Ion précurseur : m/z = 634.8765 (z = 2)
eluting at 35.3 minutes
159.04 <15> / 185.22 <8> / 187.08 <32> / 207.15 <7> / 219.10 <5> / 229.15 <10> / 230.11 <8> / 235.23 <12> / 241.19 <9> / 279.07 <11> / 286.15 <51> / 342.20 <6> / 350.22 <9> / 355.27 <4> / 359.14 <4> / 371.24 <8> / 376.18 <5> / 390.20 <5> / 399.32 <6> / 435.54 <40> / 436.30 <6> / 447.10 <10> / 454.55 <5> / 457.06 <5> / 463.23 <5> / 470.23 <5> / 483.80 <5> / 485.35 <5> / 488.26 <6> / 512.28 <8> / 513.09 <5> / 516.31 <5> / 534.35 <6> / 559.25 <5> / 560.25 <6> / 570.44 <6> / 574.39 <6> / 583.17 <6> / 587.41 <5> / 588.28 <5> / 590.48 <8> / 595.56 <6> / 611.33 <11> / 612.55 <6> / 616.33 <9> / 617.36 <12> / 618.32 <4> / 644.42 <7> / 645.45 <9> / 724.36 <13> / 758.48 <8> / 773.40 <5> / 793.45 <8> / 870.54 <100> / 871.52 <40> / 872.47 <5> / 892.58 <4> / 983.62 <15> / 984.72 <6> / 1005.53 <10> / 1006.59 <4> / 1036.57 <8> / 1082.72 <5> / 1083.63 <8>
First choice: SVVIPEGVEVIK, probability 99%
Chemical formula: C58H101N13O18
Intensity explained: 54%
Bonds covered: 8 of 11
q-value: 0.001
Neutral mass: 1267.738 Da
Order not fixed by the main ion series: S1-V2, V10-K12
Peak annotations:
m/z 359.14: y3 +VIK
m/z 488.26: y4 +E
m/z 587.41: y5 +V
m/z 644.42: y6 +G
m/z 773.40: y7 +E
m/z 870.54: y8 +P
m/z 435.54: y8^2
m/z 983.62: y9 +I
m/z 1082.72: y10 +V
m/z 187.08: b2 +SV
m/z 286.15: b3 +V
m/z 399.32: b4 +I
m/z 342.20: y3-NH3
m/z 470.23: y4-H2O
m/z 570.44: y5-NH3
m/z 892.58: b9-H2O
m/z 159.04: a2
m/z 371.24: a4
m/z 871.52: y8 M+1
m/z 984.72: y9 M+1

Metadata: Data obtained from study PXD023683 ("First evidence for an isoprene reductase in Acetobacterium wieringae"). Experimental condition: organism: enrichment culture (Acetobacterium wieringae and Comamonas sp.); material: cells; medium: H2/bicarbonate minimal medium; treatment: isoprene; time: 10 days. Digest: trypsin. The measurements used Orbitrap Fusion Lumos as the mass spectrometer and HCD for fragmentation. The fragment scans are low resolution (about ±0.5 m/z).